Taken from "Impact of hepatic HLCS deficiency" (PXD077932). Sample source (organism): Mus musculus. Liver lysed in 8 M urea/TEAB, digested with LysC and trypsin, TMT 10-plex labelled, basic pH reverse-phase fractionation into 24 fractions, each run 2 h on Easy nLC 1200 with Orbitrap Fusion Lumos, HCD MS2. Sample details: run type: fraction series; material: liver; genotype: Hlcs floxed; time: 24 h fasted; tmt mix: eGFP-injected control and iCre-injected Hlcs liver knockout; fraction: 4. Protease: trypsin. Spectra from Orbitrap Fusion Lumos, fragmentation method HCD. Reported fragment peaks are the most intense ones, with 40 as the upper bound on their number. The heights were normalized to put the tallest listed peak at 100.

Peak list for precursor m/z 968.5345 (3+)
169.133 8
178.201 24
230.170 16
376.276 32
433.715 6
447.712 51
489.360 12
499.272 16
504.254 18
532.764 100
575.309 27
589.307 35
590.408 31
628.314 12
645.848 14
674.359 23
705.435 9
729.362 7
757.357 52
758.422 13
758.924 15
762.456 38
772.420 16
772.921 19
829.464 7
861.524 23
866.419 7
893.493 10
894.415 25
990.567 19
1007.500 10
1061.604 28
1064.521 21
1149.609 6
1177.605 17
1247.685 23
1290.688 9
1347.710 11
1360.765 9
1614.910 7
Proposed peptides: {"[+229.1629]-GPDEEHLGILGPVIWAEVGDTIK[+229.1629]": 0.99}
Elemental formula: C127[13C]8H213N29[15N]2O39
Mass error: -1.0 ppm
Protein match: Ceruloplasmin (Cp, Q61147)
Organism: Mus musculus
Peak annotations: 532.764 b8++; 757.357 b5; 447.712 b6++; 762.456 y5; 589.307 b9++; 376.276 y1; 590.408 y3; 1061.604 y8; 894.415 b6; 1247.685 y9; 861.524 y6; 674.359 b11++; 1064.521 b8; 990.567 y7; 772.921 b13++ M+1; 504.254 b7++; 1177.605 b9; 230.170 whole tag; 499.272 b3; 772.420 b13++; 645.848 b10++; 489.360 y2; 628.314 b4; 1347.710 b11; 1007.500 b7; 1290.688 b10; 1360.765 y10; 705.435 y4; 729.362 a5; 866.419 a6; 1149.609 a9